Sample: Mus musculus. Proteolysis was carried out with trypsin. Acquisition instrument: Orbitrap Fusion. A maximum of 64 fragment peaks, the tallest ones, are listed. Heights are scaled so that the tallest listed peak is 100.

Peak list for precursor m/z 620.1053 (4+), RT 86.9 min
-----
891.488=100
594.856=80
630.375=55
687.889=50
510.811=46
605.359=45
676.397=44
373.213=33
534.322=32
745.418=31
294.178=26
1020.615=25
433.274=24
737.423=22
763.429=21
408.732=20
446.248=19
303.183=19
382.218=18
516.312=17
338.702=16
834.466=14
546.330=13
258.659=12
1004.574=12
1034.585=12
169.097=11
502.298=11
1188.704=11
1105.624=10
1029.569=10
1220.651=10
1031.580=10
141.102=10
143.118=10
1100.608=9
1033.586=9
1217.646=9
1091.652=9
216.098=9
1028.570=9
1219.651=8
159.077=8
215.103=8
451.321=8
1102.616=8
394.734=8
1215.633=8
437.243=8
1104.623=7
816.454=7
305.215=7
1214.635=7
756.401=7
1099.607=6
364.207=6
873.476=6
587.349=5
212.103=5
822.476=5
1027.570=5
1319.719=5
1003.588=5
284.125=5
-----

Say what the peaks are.
451.321 y1 +K(tmtpro), 1020.615 y7, 510.811 y7²⁺, 1091.652 y8 +A, 546.330 y8²⁺, 1188.704 y9 +P, 594.856 y9²⁺, 630.375 y10²⁺ +A, 687.889 y11²⁺ +D, 737.423 y12²⁺ +V, 822.476 y14²⁺ +GL, 433.274 b1 +(tmtpro)-Q, 534.322 b2 +T, 605.359 b3 +A, 676.397 b4 +A, 763.429 b5 +S, 834.466 b6 +A, 891.488 b7 +G, 1004.574 b8 +L, 1003.588 y7-NH3, 502.298 y7-NH3²⁺, 516.312 b2-H2O, 587.349 b3-H2O, 745.418 b5-H2O, 816.454 b6-H2O, 873.476 b7-H2O, 141.102 AP-CO internal, 159.077 AS internal, 169.097 AP internal, 215.103 VD internal, 216.098 SAG internal, 284.125 DAP internal, 305.215 cleaved tag

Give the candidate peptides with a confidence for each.
(tmtpro)-QTAASAGLVDAPAPSAASRK(tmtpro)
Probability: 99%
Also possible: nothing close

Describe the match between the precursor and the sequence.
Compared with the calculated m/z (620.1046), the error amounts to +1.1 ppm.

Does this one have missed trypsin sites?
1 missed, following R19.

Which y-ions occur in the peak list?
y1, y7, y8, y9, y10, y11, y12 and y14.

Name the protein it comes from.
Synapsin-2 (Syn2, Q64332), residues 94 to 113.